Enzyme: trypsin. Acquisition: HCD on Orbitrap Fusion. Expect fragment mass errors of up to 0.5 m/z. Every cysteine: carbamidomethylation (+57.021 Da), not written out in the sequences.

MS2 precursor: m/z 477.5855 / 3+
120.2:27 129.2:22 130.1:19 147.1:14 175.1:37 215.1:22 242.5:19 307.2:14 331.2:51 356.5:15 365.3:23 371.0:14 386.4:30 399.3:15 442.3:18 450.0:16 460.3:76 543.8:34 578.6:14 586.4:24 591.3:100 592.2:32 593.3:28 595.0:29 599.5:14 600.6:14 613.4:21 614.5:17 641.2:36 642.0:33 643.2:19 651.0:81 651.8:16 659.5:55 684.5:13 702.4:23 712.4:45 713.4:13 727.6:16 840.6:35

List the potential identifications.
IERIEAQMEGVR (near certain, 99%)

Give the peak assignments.
175.1 → y(1)
215.1 → a(2)
331.2 → y(3)
399.3 → b(3)
442.3 → y(4)-H2O
460.3 → y(4) or y(8)^2+
591.3 → y(5)
592.2 → y(5) isotope
595.0 → y(10)^2+
641.2 → b(5)
659.5 → y(11)^2+
712.4 → b(6)
713.4 → b(6) isotope
840.6 → b(7)

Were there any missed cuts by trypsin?
Yes; the enzyme missed 1, after R3.